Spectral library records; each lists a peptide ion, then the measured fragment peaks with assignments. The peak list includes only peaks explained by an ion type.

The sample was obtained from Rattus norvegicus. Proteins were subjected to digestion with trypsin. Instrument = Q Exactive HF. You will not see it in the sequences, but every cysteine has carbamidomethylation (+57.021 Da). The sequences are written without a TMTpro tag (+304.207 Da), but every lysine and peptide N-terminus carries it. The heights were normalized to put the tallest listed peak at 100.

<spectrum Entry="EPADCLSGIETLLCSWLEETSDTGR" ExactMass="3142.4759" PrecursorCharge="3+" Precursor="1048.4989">
<m_z>159.092 175.119 215.139 232.140 243.134 274.121 333.188 434.257 448.215 535.247 602.348 636.295 717.374 765.337 876.364 877.405 894.380 962.496 990.489 1007.464 1059.510 1077.520 1116.531 1134.542 1193.543 1219.628 1247.626 1262.564 1280.576 1376.669 1422.591 1440.606 1459.706 1477.717 1535.684 1553.689 1572.789 1590.801 1666.774 1703.880 1767.822 1896.872</m_z>
<ab>11 10 7 12 6 5 48 60 10 20 20 29 52 37 7 72 63 6 84 55 24 61 77 100 40 8 74 6 64 29 13 98 32 28 5 61 32 11 16 6 13 11</ab>
<label>"imm(W)" "y1" "internal TL" "y2" "internal IE" "internal CL" "y3" "b1" "y4" "y5" "b3" "y6" "b4" "y7" "y8-18" "b5" "y8" "a6" "b6" "y9" "b7-18" "b7" "b8-18" "b8" "y10" "a9" "b9" "y11-18" "y11" "b10" "y12-18" "y12" "b11-18" "b11" "y13-18" "y13" "b12-18" "b12" "y14" "b13" "y15" "y16"</label>
</spectrum>
Confidence in the match: 0.99

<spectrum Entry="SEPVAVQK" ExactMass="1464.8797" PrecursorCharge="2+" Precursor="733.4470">
<m_z>268.165 305.214 364.251 367.233 392.246 451.319 493.294 495.293 503.278 521.289 561.369 562.351 579.378 618.341 678.447 689.415 717.410 724.440 749.483 760.452 788.445 848.551 859.519 887.515 945.604 1015.576 1056.637 1074.648 1465.886</m_z>
<ab>2 8 2 1 10 17 6 1 2 24 2 4 19 4 13 7 17 4 17 2 23 2 2 21 29 10 2 4 100</ab>
<label>"internal PVA" "whole tag" "a1" "internal PVAV" "b1" "y1" "a2" "internal PVAVQ" "b2-18" "b2" "y2-18" "y2-17" "y2" "b3" "y3" "a4" "b4" "p-18(2+)" "y4" "a5" "b5" "y5" "a6" "b6" "y6" "b7" "y7-18" "y7" "p"</label>
</spectrum>
Confidence in the match: 0.99